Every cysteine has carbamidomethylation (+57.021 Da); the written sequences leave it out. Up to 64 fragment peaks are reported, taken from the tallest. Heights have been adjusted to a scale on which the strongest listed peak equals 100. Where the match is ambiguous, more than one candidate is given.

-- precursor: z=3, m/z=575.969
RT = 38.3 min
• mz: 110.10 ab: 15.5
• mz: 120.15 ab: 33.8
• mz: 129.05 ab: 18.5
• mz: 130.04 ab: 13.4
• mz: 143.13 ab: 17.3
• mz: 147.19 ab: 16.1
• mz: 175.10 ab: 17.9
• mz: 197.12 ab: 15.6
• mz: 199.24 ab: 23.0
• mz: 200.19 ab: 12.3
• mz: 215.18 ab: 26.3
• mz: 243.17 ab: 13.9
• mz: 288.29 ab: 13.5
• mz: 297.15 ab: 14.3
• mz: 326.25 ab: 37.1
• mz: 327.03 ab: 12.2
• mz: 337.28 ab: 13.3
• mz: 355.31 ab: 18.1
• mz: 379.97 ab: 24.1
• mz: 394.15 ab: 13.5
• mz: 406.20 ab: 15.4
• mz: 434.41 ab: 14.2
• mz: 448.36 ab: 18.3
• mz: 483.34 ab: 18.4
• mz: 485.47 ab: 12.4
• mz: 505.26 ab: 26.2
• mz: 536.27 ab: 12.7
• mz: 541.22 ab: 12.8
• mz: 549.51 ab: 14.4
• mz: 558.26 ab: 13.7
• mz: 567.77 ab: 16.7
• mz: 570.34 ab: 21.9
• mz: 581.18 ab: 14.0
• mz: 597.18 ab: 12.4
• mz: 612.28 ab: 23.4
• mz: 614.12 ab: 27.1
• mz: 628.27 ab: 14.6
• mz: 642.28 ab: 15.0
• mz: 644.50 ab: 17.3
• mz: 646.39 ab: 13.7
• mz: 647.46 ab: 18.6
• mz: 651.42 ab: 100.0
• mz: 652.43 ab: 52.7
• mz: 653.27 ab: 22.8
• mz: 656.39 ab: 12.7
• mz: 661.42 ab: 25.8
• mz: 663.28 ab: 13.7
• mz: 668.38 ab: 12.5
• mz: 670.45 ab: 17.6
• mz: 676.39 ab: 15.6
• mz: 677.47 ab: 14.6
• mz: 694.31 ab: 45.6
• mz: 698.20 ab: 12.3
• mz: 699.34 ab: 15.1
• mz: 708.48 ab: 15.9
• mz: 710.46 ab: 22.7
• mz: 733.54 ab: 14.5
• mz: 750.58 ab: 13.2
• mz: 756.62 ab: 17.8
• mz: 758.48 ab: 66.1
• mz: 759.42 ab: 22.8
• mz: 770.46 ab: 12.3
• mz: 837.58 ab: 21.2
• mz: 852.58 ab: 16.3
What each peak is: y1 +K = 147.19 | y3 +HA = 355.31 | y4 +Q = 483.34 | y6 +PA = 651.42 | y6++ = 326.25 | y7 +V = 750.58 | y8 +S = 837.58 | y10++ +TA = 505.26 | b2 +EL = 243.17 | b5 +FQQ = 646.39 | a2 = 215.18 | y3-H2O or y10+++ = 337.28 | precursor-H2O+++ = 570.34 | imm(H) = 110.10 | imm(F) = 120.15 | y6 M+1 = 652.43
Candidates:
* ELFQQATASVPAQHAK (0.99)
Calculated mass: 1724.8846 Da; Bond coverage: 9 of 15; Protein's organism: Toxoplasma gondii; Neutral mass: 1724.885 Da; Order taken from the database: E1-L2, F3-Q5, T7-A8, P11-A12, H14-A15

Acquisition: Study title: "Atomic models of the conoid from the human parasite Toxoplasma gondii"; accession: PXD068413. Material from Toxoplasma gondii was analysed. Peptides were produced with trypsin as the protease. Analysis was carried out on Orbitrap Eclipse. Fragments were measured at unit resolution, so match them within 0.5 m/z.